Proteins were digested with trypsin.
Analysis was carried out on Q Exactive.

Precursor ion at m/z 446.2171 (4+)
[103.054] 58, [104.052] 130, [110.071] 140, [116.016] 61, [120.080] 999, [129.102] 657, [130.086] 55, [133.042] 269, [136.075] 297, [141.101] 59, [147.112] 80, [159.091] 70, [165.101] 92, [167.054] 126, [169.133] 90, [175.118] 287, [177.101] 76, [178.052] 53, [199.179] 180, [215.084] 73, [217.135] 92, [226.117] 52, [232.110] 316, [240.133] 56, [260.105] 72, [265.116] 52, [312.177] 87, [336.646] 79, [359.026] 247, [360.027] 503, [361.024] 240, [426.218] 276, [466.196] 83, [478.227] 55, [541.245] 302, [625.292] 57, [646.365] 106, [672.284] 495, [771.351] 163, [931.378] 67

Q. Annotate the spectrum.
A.
imm. F 120.080
y5 672.284
C[+57.0215]V-28 internal 232.110
y4 541.245
imm. Y 136.075
y1 175.118
y3 426.218
imm. C(cam) 133.042
a2 199.179
y6 771.351
imm. H 110.071
imm. M 104.052
b3-18^2+ 169.133
y2 312.177
y7^2+ 466.196
y5^2+ 336.646
C[+57.0215]V internal 260.105
y7 931.378
KEYG internal 478.227

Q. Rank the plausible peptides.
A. LLKEYGFC[+57.0215]VMDNHR
How sure: very high, 99%
Lower-ranked matches: none close

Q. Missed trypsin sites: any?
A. Cleavage did not occur after K3; the total is 1.

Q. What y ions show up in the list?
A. y1, y2, y3, y4, y5, y6 and y7.